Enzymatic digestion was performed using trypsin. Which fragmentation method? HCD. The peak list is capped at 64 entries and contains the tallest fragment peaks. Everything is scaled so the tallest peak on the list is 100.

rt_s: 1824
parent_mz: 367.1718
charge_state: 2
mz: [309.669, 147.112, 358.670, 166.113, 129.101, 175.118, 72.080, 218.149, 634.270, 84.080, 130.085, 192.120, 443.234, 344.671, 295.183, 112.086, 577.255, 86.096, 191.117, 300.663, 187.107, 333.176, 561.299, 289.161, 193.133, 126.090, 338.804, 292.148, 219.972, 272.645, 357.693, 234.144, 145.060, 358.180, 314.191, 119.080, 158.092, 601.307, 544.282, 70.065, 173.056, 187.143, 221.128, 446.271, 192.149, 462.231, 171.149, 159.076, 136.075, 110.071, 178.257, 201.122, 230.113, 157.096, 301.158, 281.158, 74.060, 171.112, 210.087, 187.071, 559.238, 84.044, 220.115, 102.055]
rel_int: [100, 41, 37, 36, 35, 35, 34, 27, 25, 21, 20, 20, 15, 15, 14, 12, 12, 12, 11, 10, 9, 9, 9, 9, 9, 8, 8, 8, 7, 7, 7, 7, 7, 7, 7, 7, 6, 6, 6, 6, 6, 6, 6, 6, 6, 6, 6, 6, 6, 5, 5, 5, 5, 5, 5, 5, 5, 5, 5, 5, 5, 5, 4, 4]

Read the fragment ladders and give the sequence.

The precursor has m/z 367.1718 and charge 2+, which gives a neutral mass of 732.329 Da.

In the y series, reading runs from the C-terminus and begins at water plus a proton (19.018):
y1 147.112: +128.094 = K
y2 218.149: +71.037 = A
y3 333.176: +115.027 = D
y5 577.255: +244.079 = a gap that could be D + E, or M(+15.99) + P
y6 634.270: +57.015 = G
The gap from the last y ion to the whole peptide (MH+) is 99.07, which corresponds to V

So far the sequence reads VG<gap 244.079>DAK, with masses in place of the unread parts.

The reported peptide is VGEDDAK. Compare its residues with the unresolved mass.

ED weighs 244.070, for the gap of 244.079.
Calculated mass 732.329 Da; observed 732.329 Da.

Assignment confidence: high
Fragment annotation: 72.080: V immonium, 84.044: E-H2O immonium, 84.080: K-NH3 immonium, 102.055: E immonium, 129.101: a2, 130.085: y1-NH3, 147.112: y1, 157.096: b2, 201.122: y2-NH3, 218.149: y2, 333.176: y3, 559.238: y5-H2O, 577.255: y5, 634.270: y6